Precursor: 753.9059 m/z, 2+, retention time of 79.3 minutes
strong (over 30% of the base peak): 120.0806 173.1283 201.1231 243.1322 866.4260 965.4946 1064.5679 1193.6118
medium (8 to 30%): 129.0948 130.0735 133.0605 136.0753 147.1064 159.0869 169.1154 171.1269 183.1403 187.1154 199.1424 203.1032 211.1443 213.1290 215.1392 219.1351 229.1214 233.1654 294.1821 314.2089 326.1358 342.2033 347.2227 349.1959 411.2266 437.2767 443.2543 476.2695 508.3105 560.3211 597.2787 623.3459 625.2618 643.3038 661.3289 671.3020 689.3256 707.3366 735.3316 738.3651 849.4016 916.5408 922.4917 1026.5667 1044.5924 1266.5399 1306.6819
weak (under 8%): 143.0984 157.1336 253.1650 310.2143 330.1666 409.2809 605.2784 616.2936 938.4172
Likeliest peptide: SILEVVQDFESLK (secure, 99%)
Modified residues: none
Calculated monoisotopic mass: 1505.7977 Da
Precursor mass error: -0.3 ppm
Matched intensity: 55%
Bonds covered: 9 of 12
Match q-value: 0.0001
Interpreted peaks: 173.1283 is a2, 201.1231 is b2, 965.4946 is y8, 120.0806 is F immonium, 1064.5679 is y9, 866.4260 is y7, 243.1322 is int. LE, 1193.6118 is y10, 738.3651 is y6, 1306.6819 is y11, 314.2089 is b3, 443.2543 is b4, 215.1392 is int. LE-CO, 342.2033 is int. LEV, 849.4016 is y7-NH3, 623.3459 is y5, 347.2227 is y3, 199.1424 is int. VV, 476.2695 is y4, 330.1666 is int. ESL

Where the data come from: Cleavage enzyme: trypsin.